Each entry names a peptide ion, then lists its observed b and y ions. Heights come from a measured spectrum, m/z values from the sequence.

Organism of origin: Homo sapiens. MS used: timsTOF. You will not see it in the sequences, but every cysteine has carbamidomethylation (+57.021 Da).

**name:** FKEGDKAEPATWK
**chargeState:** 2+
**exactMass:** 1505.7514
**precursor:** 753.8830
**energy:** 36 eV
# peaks
mz:405.213 int:0.67 b3
mz:434.240 int:0.51 y3
mz:577.262 int:0.59 b5
mz:602.330 int:0.93 y5
mz:705.357 int:1.00 b6
mz:731.372 int:0.63 y6
mz:802.409 int:0.64 y7
mz:905.436 int:0.82 b8
mz:1045.531 int:0.48 y9
mz:1073.526 int:0.46 b10
mz:1102.553 int:0.74 y10
mz:1231.595 int:0.35 y11
END

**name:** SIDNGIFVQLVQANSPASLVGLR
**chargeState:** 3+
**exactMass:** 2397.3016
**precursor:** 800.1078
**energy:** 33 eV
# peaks
mz:316.150 int:0.16 b3
mz:345.224 int:0.20 y3
mz:358.227 int:0.26 y7^2
mz:406.753 int:0.46 y8^2
mz:430.193 int:0.14 b4
mz:444.293 int:0.39 y4
mz:450.269 int:0.27 y9^2
mz:487.215 int:0.07 b5
mz:507.291 int:0.18 y10^2
mz:542.809 int:0.15 y11^2
mz:557.377 int:0.08 y5
mz:600.299 int:0.31 b6
mz:606.838 int:0.25 y12^2
mz:644.409 int:0.14 y6
mz:656.373 int:0.13 y13^2
mz:712.915 int:0.17 y14^2
mz:715.446 int:0.27 y7
mz:747.367 int:0.11 b7
mz:776.944 int:0.16 y15^2
mz:812.499 int:1.00 y8
mz:826.478 int:0.21 y16^2
mz:846.436 int:0.25 b8
mz:899.531 int:0.27 y9
mz:900.012 int:0.11 y17^2
mz:956.554 int:0.14 y18^2
mz:974.494 int:0.10 b9
mz:985.065 int:0.16 y19^2
mz:1013.574 int:0.29 y10
mz:1042.087 int:0.13 y20^2
mz:1084.611 int:0.22 y11
mz:1087.578 int:0.19 b10
mz:1099.600 int:0.09 y21^2
mz:1186.647 int:0.14 b11
mz:1212.670 int:0.23 y12
mz:1311.738 int:0.09 y13
mz:1314.705 int:0.08 b12
mz:1385.742 int:0.11 b13
mz:1424.822 int:0.18 y14
END

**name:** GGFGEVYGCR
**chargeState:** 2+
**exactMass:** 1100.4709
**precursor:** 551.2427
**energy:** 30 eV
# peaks
mz:262.119 int:0.54 b3
mz:319.140 int:0.13 b4
mz:335.150 int:0.34 y2
mz:392.171 int:0.34 y3
mz:448.183 int:1.00 b5
mz:547.251 int:0.19 b6
mz:555.234 int:0.88 y4
mz:654.303 int:0.66 y5
mz:710.314 int:0.18 b7
mz:767.336 int:0.25 b8
mz:783.345 int:0.62 y6
mz:840.367 int:0.82 y7
mz:987.435 int:0.26 y8
END